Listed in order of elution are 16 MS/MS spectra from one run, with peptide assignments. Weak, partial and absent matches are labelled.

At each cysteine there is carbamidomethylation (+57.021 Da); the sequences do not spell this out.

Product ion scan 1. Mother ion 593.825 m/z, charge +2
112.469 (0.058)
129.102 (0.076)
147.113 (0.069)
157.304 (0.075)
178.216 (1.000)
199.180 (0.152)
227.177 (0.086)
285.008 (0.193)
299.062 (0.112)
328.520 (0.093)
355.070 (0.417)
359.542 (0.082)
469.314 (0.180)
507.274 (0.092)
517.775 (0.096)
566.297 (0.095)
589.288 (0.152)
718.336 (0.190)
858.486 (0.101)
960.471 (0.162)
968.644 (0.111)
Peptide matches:
  LLK(gg)EAGEANK - highly likely, 90%
PTMs: a diglycine remnant of ubiquitin on K3
Explained intensity: 30%
Neutral mass: 1185.635 Da
Peak labels: 147.113 -> y1+, 589.288 -> y6+, 718.336 -> y7+, 960.471 -> y8+, 227.177 -> b2+, 469.314 -> b3+, 129.102 -> y1-H2O+, 199.180 -> a2+

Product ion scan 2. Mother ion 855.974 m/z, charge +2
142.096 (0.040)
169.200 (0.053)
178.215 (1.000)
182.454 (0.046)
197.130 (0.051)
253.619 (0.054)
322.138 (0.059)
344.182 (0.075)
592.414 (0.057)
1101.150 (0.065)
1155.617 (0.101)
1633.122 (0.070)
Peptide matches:
  LTEVLTDSHVK(gg)VQK - about even, 55%
Neutral mass: 1709.933 Da
Peak labels: 1155.617 -> y9+, 344.182 -> b3+, 197.130 -> b2-H2O+

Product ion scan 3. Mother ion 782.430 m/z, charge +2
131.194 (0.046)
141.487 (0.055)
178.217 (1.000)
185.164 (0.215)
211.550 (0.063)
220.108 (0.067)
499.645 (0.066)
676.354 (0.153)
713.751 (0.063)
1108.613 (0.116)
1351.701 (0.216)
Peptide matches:
  VINEEYKIWK(gg)K - less likely, 30%
  VINEEYK(gg)IWKK - less likely, 20%
  VINEEYKIWKK(gg) - less likely, 5%
Same sequence; the site is what is uncertain.
Neutral mass: 1562.845 Da
Peak labels under the best match: 1108.613 -> y7+, 1351.701 -> y9+, 676.354 -> y9++, 185.164 -> a2+

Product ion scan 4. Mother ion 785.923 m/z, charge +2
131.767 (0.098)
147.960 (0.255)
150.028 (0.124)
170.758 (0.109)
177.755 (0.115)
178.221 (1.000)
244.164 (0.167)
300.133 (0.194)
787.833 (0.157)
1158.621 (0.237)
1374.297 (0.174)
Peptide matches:
  GQNLAK(gg)ITQQMPK - highly likely, 90%
PTMs: a diglycine remnant of ubiquitin on K6
Explained intensity: 23%
Neutral mass: 1569.831 Da
Peak labels: 244.164 -> y2+, 1158.621 -> y9+, 300.133 -> b3+

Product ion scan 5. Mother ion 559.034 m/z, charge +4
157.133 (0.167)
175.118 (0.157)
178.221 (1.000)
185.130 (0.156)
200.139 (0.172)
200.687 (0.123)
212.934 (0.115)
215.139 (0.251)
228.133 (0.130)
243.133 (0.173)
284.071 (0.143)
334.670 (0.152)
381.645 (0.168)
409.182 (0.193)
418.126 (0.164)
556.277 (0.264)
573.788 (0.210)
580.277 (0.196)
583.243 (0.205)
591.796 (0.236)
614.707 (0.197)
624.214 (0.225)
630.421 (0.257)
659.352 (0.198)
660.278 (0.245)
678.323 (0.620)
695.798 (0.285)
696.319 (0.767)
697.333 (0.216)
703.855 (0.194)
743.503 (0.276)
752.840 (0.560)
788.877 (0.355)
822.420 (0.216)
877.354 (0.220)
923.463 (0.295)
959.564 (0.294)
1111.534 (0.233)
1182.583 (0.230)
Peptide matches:
  AEHASSLLELASTTK(gg)CSSVK - highly likely, 90%
PTMs: a diglycine remnant of ubiquitin on K15
Explained intensity: 36%
Neutral mass: 2232.107 Da
Peak labels: 580.277 -> y5+, 822.420 -> y6+, 923.463 -> y7+, 1111.534 -> y9+, 556.277 -> y9++, 1182.583 -> y10+, 591.796 -> y10++, 409.182 -> b4+, 583.243 -> b6+, 696.319 -> b7+, 703.855 -> y12-H2O++, 678.323 -> b7-H2O+

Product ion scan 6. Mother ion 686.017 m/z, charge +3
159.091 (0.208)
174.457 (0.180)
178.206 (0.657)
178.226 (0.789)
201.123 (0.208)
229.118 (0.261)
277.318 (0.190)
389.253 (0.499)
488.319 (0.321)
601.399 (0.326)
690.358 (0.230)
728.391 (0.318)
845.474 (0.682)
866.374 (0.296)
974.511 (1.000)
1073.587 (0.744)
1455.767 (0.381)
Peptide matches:
  AGTGENAPWVVEDELVK(gg)K - highly likely, 90%
PTMs: a diglycine remnant of ubiquitin on K17
Explained intensity: 72%
Neutral mass: 2055.029 Da
Peak labels: 389.253 -> y2+, 488.319 -> y3+, 601.399 -> y4+, 845.474 -> y6+, 974.511 -> y7+, 1073.587 -> y8+, 1455.767 -> y11+, 728.391 -> y11++, 866.374 -> b9-H2O+, 201.123 -> int VE-CO, 229.118 -> int VE, 159.091 -> immonium W

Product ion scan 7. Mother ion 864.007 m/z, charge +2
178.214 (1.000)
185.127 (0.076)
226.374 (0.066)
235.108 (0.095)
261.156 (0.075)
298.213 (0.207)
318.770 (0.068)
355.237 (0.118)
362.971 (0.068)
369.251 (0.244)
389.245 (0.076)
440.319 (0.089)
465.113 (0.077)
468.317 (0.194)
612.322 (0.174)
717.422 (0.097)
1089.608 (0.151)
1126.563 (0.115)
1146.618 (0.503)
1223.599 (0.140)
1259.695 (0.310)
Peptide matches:
  ALLAVIGADSVTLK(gg)NK - almost certain, 98%
PTMs: a diglycine remnant of ubiquitin on K14
Explained intensity: 47%
Neutral mass: 1725.999 Da
Peak labels: 261.156 -> y2+, 717.422 -> y5+, 1089.608 -> y9+, 1146.618 -> y10+, 1259.695 -> y11+, 185.127 -> b2+, 298.213 -> b3+, 369.251 -> b4+, 468.317 -> b5+

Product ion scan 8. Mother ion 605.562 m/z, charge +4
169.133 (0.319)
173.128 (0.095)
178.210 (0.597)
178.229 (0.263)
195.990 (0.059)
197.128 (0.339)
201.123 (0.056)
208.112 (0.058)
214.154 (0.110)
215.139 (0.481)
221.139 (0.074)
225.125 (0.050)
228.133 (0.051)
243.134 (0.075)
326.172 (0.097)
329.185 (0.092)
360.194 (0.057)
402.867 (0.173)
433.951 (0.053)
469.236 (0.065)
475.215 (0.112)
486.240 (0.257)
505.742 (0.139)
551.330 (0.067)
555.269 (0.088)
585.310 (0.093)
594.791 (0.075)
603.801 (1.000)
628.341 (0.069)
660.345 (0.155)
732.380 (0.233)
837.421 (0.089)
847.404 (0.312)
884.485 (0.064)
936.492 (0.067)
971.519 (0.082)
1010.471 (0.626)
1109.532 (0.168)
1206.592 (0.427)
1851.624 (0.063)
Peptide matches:
  EITEGK(gg)TVQIPVYDFVSHSR - highly likely, 90%
PTMs: a diglycine remnant of ubiquitin on K6
Explained intensity: 75%
Neutral mass: 2418.219 Da
Peak labels: 486.240 -> y4+, 585.310 -> y5+, 732.380 -> y6+, 847.404 -> y7+, 1010.471 -> y8+, 505.742 -> y8++, 1109.532 -> y9+, 555.269 -> y9++, 1206.592 -> y10+, 603.801 -> y10++, 402.867 -> y10+++, 660.345 -> y11++, 243.134 -> b2+, 594.791 -> y10-H2O++, 936.492 -> y15-H2O++, 225.125 -> b2-H2O+, 326.172 -> b3-H2O+, 215.139 -> a2+, 169.133 -> int PV-CO, 173.128 -> int TV-CO, 197.128 -> int PV, 201.123 -> int TV, 228.133 -> int VQ, 329.185 -> int TVQ, 360.194 -> int PVY

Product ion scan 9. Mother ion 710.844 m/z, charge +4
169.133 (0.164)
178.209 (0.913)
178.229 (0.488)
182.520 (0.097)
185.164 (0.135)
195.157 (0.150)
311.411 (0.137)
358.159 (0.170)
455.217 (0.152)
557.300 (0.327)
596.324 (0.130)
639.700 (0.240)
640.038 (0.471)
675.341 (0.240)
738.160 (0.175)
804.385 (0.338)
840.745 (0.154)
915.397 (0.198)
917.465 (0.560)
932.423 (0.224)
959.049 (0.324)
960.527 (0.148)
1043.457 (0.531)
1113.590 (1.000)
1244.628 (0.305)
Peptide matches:
  VWAHYEEQPVEEVMPVLEEK(gg)ER - highly likely, 90%
PTMs: a diglycine remnant of ubiquitin on K20
Explained intensity: 49%
Neutral mass: 2839.347 Da
Peak labels: 675.341 -> y4+, 804.385 -> y5+, 917.465 -> y6+, 1113.590 -> y8+, 557.300 -> y8++, 1244.628 -> y9+, 915.397 -> b7+, 1043.457 -> b8+, 358.159 -> int VEE, 455.217 -> int PVEE

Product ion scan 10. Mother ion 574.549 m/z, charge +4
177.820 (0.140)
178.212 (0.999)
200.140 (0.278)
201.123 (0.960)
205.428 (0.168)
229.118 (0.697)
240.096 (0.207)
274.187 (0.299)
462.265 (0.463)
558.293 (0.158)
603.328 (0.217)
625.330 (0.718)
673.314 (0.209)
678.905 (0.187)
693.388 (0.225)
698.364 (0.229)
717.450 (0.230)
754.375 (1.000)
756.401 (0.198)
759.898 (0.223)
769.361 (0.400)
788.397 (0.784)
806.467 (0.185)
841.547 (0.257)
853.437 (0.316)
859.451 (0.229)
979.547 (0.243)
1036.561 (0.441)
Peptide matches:
  DLVK(gg)QFQNVQQVEYSSIR - highly likely, 90%
PTMs: a diglycine remnant of ubiquitin on K4
Explained intensity: 39%
Neutral mass: 2294.167 Da
Peak labels: 462.265 -> y4+, 625.330 -> y5+, 754.375 -> y6+, 853.437 -> y7+, 229.118 -> b2+, 201.123 -> a2+

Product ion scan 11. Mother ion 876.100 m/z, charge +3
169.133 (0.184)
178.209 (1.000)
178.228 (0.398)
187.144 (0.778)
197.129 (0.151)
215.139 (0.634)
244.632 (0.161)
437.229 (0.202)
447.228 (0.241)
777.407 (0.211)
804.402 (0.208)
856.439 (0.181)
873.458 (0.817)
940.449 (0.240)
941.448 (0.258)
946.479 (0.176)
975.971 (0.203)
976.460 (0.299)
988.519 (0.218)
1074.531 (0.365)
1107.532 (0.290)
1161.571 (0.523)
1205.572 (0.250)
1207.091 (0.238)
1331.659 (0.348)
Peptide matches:
  TLFGTNLASQFDGLSSNPSK(gg)SQGR - highly likely, 90%
PTMs: a diglycine remnant of ubiquitin on K20
Explained intensity: 52%
Neutral mass: 2625.278 Da
Peak labels: 447.228 -> y4+, 873.458 -> y7+, 437.229 -> y7++, 1074.531 -> y9+, 1161.571 -> y10+, 1331.659 -> y12+, 940.449 -> y17++, 215.139 -> b2+, 856.439 -> y7-NH3+, 197.129 -> b2-H2O+, 187.144 -> a2+

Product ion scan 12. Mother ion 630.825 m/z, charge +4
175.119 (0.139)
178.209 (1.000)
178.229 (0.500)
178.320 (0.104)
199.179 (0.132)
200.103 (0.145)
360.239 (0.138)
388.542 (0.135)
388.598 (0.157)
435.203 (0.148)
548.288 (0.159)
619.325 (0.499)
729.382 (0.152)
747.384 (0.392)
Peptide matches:
  AQSIHPAK(gg)DGWIQNLQALMER - highly likely, 90%
PTMs: a diglycine remnant of ubiquitin on K8
Explained intensity: 39%
Neutral mass: 2519.271 Da
Peak labels: 175.119 -> y1+, 435.203 -> y3+, 548.288 -> y4+, 619.325 -> y5+, 747.384 -> y6+, 200.103 -> b2+

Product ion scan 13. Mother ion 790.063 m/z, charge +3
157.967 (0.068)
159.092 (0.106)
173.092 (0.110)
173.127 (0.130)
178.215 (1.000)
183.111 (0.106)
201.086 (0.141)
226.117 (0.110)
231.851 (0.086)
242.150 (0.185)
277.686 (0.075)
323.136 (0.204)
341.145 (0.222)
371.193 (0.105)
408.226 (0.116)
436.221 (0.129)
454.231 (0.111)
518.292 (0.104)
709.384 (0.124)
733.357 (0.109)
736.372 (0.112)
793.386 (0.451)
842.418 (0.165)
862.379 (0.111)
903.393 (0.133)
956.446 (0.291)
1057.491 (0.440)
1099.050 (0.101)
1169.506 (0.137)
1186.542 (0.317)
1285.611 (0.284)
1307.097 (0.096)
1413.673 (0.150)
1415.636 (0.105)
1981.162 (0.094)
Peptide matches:
  EAASILQELQVETYGSMEK(gg)K - highly likely, 95%
PTMs: a diglycine remnant of ubiquitin on K19
Explained intensity: 53%
Neutral mass: 2367.167 Da
Peak labels: 518.292 -> y3+, 736.372 -> y5+, 793.386 -> y6+, 956.446 -> y7+, 1057.491 -> y8+, 1186.542 -> y9+, 1285.611 -> y10+, 1413.673 -> y11+, 201.086 -> b2+, 842.418 -> b8+, 1169.506 -> y9-NH3+, 341.145 -> b4-H2O+, 454.231 -> b5-H2O+, 173.092 -> a2+, 242.150 -> int LQ, 371.193 -> int LQE

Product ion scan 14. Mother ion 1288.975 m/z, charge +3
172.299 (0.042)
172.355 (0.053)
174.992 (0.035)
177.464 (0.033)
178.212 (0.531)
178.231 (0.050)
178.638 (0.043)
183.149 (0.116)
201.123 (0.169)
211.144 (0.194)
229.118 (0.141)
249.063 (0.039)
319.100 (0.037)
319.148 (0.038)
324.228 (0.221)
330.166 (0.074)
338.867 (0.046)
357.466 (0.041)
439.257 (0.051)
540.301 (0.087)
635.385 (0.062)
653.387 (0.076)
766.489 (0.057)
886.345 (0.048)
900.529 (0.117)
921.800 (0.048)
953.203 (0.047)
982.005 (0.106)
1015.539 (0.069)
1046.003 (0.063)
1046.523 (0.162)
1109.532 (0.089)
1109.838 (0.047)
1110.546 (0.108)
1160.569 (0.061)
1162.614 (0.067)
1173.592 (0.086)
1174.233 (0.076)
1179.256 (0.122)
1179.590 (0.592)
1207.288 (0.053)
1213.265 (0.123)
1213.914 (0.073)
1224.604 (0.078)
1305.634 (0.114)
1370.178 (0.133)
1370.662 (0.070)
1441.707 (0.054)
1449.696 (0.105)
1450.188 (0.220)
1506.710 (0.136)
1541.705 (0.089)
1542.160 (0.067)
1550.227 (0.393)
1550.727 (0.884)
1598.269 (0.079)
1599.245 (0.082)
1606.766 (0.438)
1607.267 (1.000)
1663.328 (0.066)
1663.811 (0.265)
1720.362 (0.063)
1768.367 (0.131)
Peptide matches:
  DLTPLILSNCQYQVEEGRETVQEFDLEK(gg)IQR - highly likely, 90%
PTMs: a diglycine remnant of ubiquitin on K28
Explained intensity: 56%
Neutral mass: 3863.903 Da
Peak labels: 900.529 -> y6+, 1015.539 -> y7+, 1162.614 -> y8+, 1110.546 -> y17++, 1305.634 -> y20++, 1449.696 -> y22++, 1506.710 -> y23++, 1550.227 -> y24++, 1606.766 -> y25++, 1663.328 -> y26++, 1768.367 -> y28++, 1179.256 -> y28+++, 229.118 -> b2+, 330.166 -> b3+, 540.301 -> b5+, 653.387 -> b6+, 1541.705 -> y24-NH3++, 1598.269 -> y25-NH3++, 635.385 -> b6-H2O+, 201.123 -> a2+, 324.228 -> int PLI, 1450.188 -> y22++ 13C, 1550.727 -> y24++ 13C, 1607.267 -> y25++ 13C

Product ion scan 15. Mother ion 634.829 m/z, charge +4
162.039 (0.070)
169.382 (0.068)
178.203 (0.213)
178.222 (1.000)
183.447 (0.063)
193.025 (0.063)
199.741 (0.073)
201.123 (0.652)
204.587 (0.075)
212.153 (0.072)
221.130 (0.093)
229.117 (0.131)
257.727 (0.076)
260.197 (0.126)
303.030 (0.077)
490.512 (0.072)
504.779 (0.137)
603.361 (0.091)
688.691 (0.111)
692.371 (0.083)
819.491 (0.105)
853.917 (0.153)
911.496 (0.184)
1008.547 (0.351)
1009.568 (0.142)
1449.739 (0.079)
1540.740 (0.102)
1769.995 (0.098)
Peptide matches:
  DIFVK(gg)LTTMAMYPHVTQADLK - highly likely, 90%
PTMs: a diglycine remnant of ubiquitin on K5
Explained intensity: 38%
Neutral mass: 2535.287 Da
Peak labels: 260.197 -> y2+, 911.496 -> y8+, 1008.547 -> y9+, 504.779 -> y9++, 853.917 -> y15++, 229.117 -> b2+, 201.123 -> a2+

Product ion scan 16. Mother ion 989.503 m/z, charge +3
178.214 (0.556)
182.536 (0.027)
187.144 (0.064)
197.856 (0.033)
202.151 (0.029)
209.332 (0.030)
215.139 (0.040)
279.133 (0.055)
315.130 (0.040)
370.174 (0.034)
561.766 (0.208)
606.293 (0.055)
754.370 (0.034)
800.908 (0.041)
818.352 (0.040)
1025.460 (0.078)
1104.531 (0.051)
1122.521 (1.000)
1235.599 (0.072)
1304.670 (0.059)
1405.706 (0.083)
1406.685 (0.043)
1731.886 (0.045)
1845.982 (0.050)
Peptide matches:
  TILK(gg)SSLSCSLQEGLIPGSQFWDASK - highly likely, 90%
PTMs: a diglycine remnant of ubiquitin on K4
Explained intensity: 66%
Neutral mass: 2965.487 Da
Peak labels: 606.293 -> y5+, 1025.460 -> y9+, 1122.521 -> y10+, 561.766 -> y10++, 1235.599 -> y11+, 1405.706 -> y13+, 215.139 -> b2+, 1304.670 -> b11+, 1731.886 -> b15+, 800.908 -> b14-H2O++, 187.144 -> a2+, 315.130 -> int QEG, 370.174 -> int PGSQ

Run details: Source organism: Homo sapiens. Sample details: strain: HEK293T; material: cells; genotype: mysterin RZ finger mutant (H4509A) overexpression; extract: K-ε-GG ubiquitin remnant peptide enrichment. For digestion, trypsin was used. Acquisition details: instrument Orbitrap Fusion Lumos, fragmentation HCD.